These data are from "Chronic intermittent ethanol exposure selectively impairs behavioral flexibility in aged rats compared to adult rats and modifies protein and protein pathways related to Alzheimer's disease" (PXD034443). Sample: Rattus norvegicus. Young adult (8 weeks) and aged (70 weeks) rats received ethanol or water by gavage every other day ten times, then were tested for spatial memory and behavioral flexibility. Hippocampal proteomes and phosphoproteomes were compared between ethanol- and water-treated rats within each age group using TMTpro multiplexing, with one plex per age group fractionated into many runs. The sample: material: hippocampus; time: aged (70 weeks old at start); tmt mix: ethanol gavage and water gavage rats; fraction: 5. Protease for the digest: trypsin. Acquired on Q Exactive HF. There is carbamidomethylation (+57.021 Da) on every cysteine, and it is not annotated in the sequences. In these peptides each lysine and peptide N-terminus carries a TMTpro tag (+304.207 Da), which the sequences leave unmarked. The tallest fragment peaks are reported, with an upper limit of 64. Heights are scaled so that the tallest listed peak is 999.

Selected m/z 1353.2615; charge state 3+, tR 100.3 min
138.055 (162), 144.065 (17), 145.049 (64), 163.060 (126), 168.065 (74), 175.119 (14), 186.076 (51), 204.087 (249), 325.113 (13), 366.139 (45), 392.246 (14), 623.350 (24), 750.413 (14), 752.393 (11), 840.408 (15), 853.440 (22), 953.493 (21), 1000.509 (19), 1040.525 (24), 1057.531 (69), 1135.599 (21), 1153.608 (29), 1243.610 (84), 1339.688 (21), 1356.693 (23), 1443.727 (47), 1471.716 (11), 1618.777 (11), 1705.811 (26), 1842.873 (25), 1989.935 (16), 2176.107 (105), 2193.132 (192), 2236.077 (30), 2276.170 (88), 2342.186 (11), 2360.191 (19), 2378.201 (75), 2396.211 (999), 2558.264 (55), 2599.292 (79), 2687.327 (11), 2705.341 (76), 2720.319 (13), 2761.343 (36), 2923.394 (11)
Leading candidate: SMN(HexNAc2Hex9)ISIWGFTESFLTR (0.90)
Modified residues: an N-glycan of composition HexNAc2Hex9 on N3 | Theoretical neutral mass: 4056.7602 Da | Error: +0.6 ppm | Explained intensity: 71% | From protein: Sortilin (Sort1, O54861) | Protein positions: 578-593 | Observed mass: 4056.763 Da
Assignments:
ion	m/z
y1	175.119
y5	623.350
y6	752.393
y7	853.440
y8	1000.509
y9	1057.531
y10	1243.610
y11	1356.693
y12	1443.727
b1	392.246
b4	750.413
HexNAc fragment	138.055
HexNAc fragment	144.065
HexNAc-2H2O	168.065
HexNAc-H2O	186.076
HexNAc	204.087
HexHexNAc	366.139
Y0	2193.132
Y1	2396.211
Y2	2599.292
Y3	2761.343
Y4	2923.394